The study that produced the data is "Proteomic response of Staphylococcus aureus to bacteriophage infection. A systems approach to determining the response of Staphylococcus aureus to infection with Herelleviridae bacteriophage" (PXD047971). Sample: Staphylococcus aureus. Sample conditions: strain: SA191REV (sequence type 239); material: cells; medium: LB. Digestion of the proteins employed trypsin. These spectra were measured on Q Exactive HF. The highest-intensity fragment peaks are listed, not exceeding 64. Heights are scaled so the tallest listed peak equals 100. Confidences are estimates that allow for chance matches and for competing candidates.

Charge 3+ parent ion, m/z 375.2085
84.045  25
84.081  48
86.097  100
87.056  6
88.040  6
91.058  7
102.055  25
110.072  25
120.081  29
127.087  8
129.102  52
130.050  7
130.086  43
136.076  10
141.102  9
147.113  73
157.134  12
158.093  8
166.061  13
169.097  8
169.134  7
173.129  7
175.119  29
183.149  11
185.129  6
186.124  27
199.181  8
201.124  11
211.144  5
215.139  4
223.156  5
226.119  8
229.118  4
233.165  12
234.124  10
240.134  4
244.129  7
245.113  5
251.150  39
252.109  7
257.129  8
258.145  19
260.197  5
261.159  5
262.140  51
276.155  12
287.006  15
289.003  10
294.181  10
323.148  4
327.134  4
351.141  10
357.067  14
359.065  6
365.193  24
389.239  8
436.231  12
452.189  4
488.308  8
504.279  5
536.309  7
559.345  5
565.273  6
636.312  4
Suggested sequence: IHNAEALLDK
Est. probability: 99%
Modified residues: none
Formula: C49H82N14O16
Calculated monoisotopic mass: 1122.6033 Da
Precursor error: +0.3 ppm
Explained intensity: 63%
Cleavages seen: 7 of 9
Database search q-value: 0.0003
Taxon: Staphylococcus aureus
Precursor neutral mass: 1122.604 Da
Matched peaks:
84.045  imm. E-H2O
84.081  imm. K-NH3
86.097  imm. L/I
87.056  imm. N
88.040  imm. D
102.055  imm. E
110.072  imm. H
129.102  y1-H2O
130.086  y1-NH3
147.113  y1
157.134  int. AL-CO
185.129  int. AL
201.124  int. LD-CO
223.156  a2
229.118  int. LD
244.129  y2-H2O
245.113  y2-NH3
251.150  b2
252.109  int. HN
262.140  y2
323.148  int. HNA
365.193  b3
436.231  b4
452.189  int. HNAE
488.308  y4
559.345  y5
565.273  b5
636.312  b6